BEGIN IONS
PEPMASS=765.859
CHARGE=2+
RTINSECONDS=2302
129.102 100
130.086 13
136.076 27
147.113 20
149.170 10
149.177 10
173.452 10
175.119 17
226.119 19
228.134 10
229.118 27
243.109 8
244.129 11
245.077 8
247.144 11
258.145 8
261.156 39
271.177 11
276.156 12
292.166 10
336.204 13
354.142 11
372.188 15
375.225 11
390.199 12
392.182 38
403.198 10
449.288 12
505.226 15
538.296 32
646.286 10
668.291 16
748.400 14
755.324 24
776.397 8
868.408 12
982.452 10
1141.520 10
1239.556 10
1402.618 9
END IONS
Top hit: KYEQNLSYDENK, probability 99%
Molecular formula: C66H99N17O25
Monoisotopic mass: 1529.6998 Da
Share of listed intensity explained: 63%
Protein: Uncharacterized protein (HMPREF0397_0805, D5RC70)
Location: 298-309
Taxon: Fusobacterium nucleatum
Neutral mass: 1529.703 Da
Assignments:
m/z 129.102: y1-18
m/z 261.156: y2
m/z 136.076: immonium Y
m/z 755.324: y6
m/z 147.113: y1
m/z 668.291: y5
m/z 372.188: y3-18
m/z 505.226: y4
m/z 748.400: a6
m/z 130.086: y1-17
m/z 390.199: y3
m/z 868.408: y7
m/z 244.129: y2-17
m/z 982.452: y8
m/z 292.166: b2
m/z 646.286: b5-17
m/z 403.198: b3-18
m/z 1239.556: y10
m/z 1141.520: b9
m/z 228.134: int(NL)
m/z 1402.618: y11
m/z 245.077: int(DE)
m/z 243.109: int(QN)
m/z 776.397: b6

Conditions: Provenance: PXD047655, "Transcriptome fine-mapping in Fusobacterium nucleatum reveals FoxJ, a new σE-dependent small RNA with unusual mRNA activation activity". The origin of the sample is Fusobacterium nucleatum subsp. nucleatum ATCC 23726. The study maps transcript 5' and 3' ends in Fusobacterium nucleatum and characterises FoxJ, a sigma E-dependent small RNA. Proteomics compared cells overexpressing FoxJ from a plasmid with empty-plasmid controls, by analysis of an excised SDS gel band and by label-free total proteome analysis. Conditions of this sample: strain: ATCC 23726; material: cells; genome: NZ_CP028109.1. Proteins were cut into peptides with trypsin. The mass spectrometer used was Orbitrap Fusion, with HCD as the fragmentation method.